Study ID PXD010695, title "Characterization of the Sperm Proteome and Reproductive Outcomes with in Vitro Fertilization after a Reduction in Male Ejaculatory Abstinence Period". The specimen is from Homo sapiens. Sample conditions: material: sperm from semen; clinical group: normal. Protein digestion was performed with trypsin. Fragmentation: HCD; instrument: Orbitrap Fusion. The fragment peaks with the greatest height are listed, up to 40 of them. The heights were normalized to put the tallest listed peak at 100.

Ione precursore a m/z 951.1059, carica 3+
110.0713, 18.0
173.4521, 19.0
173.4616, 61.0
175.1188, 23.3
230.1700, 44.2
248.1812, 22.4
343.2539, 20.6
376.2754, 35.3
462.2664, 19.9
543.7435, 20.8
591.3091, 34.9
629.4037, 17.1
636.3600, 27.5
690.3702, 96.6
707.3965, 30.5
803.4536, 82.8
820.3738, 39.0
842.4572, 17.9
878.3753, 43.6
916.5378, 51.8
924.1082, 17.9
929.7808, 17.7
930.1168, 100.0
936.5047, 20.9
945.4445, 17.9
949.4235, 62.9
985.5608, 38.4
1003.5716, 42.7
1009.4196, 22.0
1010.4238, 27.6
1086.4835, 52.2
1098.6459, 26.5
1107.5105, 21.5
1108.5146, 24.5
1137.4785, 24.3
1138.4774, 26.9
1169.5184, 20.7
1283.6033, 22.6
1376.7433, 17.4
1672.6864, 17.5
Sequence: (tmt)-IMTDIISIGSDNEM(ox)HENDESVTR
Probability correct: 90%
Molecular formula: C113[13C]4H192N31[15N]O46S2 | Theoretical neutral mass: 2850.3214 Da | Mass error: -9.0 ppm | Matched intensity: 54% | Backbone bonds with an ion: 11 of 22 | Protein: Equatorin (EQTN, Q9NQ60) | Protein's organism: Homo sapiens | Residues whose order the peaks leave open: M2-D4, I8-M14, N17-D18, S20-T22
Fragment matches:
y1	175.1188
y4	462.2664
y5	591.3091
y7	820.3738
y8	949.4235
y9	1086.4835
y9^2	543.7435
b1	343.2539
b4	690.3702
b5	803.4536
b6	916.5378
b7	1003.5716
y10-CH4SO	1169.5184
b7-H2O	985.5608
b8-H2O	1098.6459
precursor-CH4SO^3	929.7808
precursor-NH3^3	945.4445
imm(H)	110.0713
intact tag	230.1700